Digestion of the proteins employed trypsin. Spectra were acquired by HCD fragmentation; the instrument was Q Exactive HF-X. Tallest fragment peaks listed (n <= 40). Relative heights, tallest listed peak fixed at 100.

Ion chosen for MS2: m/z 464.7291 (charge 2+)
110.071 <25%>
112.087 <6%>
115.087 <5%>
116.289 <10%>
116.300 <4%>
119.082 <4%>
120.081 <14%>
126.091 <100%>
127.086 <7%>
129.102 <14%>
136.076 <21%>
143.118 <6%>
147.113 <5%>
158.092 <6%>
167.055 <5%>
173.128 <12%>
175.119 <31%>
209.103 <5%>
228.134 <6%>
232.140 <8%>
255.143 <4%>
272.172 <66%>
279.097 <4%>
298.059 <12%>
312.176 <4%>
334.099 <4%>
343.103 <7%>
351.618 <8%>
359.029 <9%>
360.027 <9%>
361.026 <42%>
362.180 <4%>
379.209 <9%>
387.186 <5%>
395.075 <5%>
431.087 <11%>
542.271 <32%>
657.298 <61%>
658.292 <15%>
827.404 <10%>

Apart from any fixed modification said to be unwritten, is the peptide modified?
The answer is yes: acetylation on K2.

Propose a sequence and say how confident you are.
TK[+42.0106]DYFGR (confidence 0.99)

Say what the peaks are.
y1 +R at 175.119 | y2 +G at 232.140 | y3 +F at 379.209 | y4 +Y at 542.271 | y5 +D at 657.298 | y6 +K[+42.0106] at 827.404 | b3 +TK[+42.0106]D at 387.186 | y1-NH3 at 158.092 | y3-NH3 at 362.180 | R-NH3 immonium at 112.087 | F immonium at 120.081 | K(ac)-NH3 immonium at 126.091 | Y immonium at 136.076 | K(ac) immonium at 143.118

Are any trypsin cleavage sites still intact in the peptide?
None present.

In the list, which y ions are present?
y1, y2, y3, y4, y5 and y6.

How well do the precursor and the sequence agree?
Referenced to the computed m/z of 464.7298, the error is -1.5 ppm.